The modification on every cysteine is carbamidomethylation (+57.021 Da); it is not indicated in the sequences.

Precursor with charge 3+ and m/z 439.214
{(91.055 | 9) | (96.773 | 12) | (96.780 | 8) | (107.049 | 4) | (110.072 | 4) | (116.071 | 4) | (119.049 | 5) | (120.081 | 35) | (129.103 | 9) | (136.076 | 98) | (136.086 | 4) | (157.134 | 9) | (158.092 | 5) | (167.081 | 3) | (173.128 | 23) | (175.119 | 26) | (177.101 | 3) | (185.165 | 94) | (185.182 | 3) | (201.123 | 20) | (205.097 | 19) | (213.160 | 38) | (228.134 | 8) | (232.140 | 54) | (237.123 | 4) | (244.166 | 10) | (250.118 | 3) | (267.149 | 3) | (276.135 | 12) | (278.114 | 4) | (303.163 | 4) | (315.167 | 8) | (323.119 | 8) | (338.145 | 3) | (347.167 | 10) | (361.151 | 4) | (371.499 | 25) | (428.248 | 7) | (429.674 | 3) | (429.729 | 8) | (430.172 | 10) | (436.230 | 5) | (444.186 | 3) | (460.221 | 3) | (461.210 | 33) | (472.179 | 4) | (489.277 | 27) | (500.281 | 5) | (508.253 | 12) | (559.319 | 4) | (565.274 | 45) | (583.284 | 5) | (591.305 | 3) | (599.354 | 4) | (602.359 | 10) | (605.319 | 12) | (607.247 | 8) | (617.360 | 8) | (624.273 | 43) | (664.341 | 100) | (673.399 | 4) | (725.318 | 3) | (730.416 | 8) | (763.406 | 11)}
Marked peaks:
m/z 175.119: y1 +R
m/z 232.140: y2 +G
m/z 347.167: y3 +D
m/z 461.210: y4 +N
m/z 624.273: y5 +Y
m/z 725.318: y6 +T
m/z 201.123: b2 +LS
m/z 428.248: b4 +IN
m/z 158.092: y1-NH3
m/z 444.186: y4-NH3
m/z 607.247: y5-NH3
m/z 173.128: a2
m/z 315.167: int SIN
m/z 136.076: immonium Y
What it could be: {"LSINYTYNDGR": 0.50, "LSLNYTYNDGR": 0.50}
I/L variants: identical fragment masses.
Neutral mass: 1314.620 Da
Likely co-fragmented peptide: FGAIGIGSR [z=2] - b2 205.097, b3 276.135, y5 489.277, y6 602.359, y7 673.399, y8 730.416

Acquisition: Species listed for the study: Escherichia coli and Bacillus subtilis subsp. subtilis 6051-HGW. Cell pellets lysed in SDS/DTT buffer at 95 °C, FASP tryptic digestion; 400-800 ng peptides on C18 precolumn and 50 cm PepMap C18 column, 140 min gradient, Q Exactive Plus, MS1 resolution 70,000, data-dependent MS/MS. The sample: strain: K12; material: cells; medium: M9 minimal medium with glucose; treatment: glucose-2-13C labeling; dose: 0% 13C2 glucose (natural abundance). Digestion was done with trypsin. Mass spectrometer: Q Exactive Plus. Fragmentation method: HCD.